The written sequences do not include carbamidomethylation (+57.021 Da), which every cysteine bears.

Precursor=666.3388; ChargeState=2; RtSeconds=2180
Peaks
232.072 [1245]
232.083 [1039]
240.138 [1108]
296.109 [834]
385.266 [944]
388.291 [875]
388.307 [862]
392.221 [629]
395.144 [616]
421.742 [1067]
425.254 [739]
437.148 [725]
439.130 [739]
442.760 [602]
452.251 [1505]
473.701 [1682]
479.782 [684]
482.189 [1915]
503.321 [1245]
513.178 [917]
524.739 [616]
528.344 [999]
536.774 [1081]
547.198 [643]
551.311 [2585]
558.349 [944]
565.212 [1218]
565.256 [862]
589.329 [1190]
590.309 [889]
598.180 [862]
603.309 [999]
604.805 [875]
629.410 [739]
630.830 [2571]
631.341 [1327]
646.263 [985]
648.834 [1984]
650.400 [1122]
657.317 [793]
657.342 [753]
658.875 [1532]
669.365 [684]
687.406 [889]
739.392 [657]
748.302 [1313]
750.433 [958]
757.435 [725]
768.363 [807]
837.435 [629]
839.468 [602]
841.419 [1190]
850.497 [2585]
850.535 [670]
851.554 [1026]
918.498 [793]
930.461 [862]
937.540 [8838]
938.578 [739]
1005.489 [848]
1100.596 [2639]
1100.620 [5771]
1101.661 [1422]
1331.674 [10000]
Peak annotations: 388.291 y3 +KLK, 503.321 y4 +D, 650.400 y5 +F, 850.497 y7 +TV, 937.540 y8 +S, 1100.596 y9 +Y, 630.830 y10^2 +C, 232.072 b2 +AC, 395.144 b3 +Y, 565.212 b5-H2O, 657.342 parent-H2O^2, 1331.674 parent
Peptide candidates:
1. ACYSTVFDKLK (prob. 99%)
Mods: only the fixed ones | Molecular formula: C60H94N14O18S | Error: +2.9 ppm | Bonds covered: 7 of 10 | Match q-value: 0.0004 | From protein: Albumin (ALB, P02769) | Organism: Bos taurus

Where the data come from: The sample material stems from Arabidopsis thaliana. Sample conditions: material: seedlings; time: 10 days; extract: anti-GFP immunoprecipitation. The protease here was trypsin. Instrument: timsTOF Pro; fragmentation: CID.